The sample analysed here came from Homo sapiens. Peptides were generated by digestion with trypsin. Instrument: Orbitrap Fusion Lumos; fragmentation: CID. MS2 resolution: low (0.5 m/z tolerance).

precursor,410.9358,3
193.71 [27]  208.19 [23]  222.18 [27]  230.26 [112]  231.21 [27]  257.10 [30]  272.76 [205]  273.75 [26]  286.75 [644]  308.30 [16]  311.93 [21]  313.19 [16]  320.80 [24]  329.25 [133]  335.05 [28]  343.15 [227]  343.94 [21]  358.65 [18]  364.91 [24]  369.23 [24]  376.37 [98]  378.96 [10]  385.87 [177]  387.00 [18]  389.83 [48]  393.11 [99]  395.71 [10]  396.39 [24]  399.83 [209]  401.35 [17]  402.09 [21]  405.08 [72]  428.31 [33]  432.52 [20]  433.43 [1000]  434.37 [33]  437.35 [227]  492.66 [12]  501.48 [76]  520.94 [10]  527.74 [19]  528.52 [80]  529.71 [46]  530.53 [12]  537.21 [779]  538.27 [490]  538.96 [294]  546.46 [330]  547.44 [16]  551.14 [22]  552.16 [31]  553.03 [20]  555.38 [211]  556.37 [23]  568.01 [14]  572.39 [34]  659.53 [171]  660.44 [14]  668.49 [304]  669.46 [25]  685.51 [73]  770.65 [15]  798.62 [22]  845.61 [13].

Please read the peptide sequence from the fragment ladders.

A precursor at m/z 410.9358 with charge 3+ means a neutral mass of 1229.786 Da.

y series (read from the C-terminus; start 19.018, water plus a proton):
y1 376.37: +357.35 = K(+229.16)
y2 433.43: +57.06 = G
y3 546.46: +113.03 = L/I
y4 659.53: +113.07 = L/I
y? 845.61: +186.08 = tentatively W, or A + D, or E + G, or S + V, order unknown
MH+ exceeds the last y ion by 385.18, corresponding to R with the terminal +229.16

b series, read from the N-terminus, starting from a proton (1.007):
b? 572.39: +571.38 = tentatively R + W, after taking off the terminal +229.16, order unknown
b? 685.51: +113.12 = L/I
b? 798.62: +113.11 = L/I
Going from the last b ion to the whole peptide (MH+ minus water): 414.16 = tentatively G + K(+229.16), order unknown

These singly charged ions give only part of the sequence: [TMT6plex]-R<186.08>LLGK[TMT6plex]. Any L could be I.

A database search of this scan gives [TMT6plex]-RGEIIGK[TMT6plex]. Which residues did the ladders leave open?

GE accounts for the 186.08 gap (calc. 186.064).
Total: 1229.786 Da calculated, 1229.786 Da from the precursor.

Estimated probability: 99%
Labelled peaks: 193.71 b1^2; 222.18 b2^2; 286.75 b3^2; 343.15 b4^2; 376.37 y1; 385.87 y5-H2O^2; 399.83 b5^2; 428.31 b6^2; 433.43 y2; 434.37 y2 M+1; 528.52 y3-H2O; 546.46 y3; 547.44 y3 M+1; 555.38 b3-NH3; 556.37 b3-NH3 M+1; 572.39 b3; 659.53 y4; 660.44 y4 M+1; 685.51 b4; 798.62 b5; 845.61 y6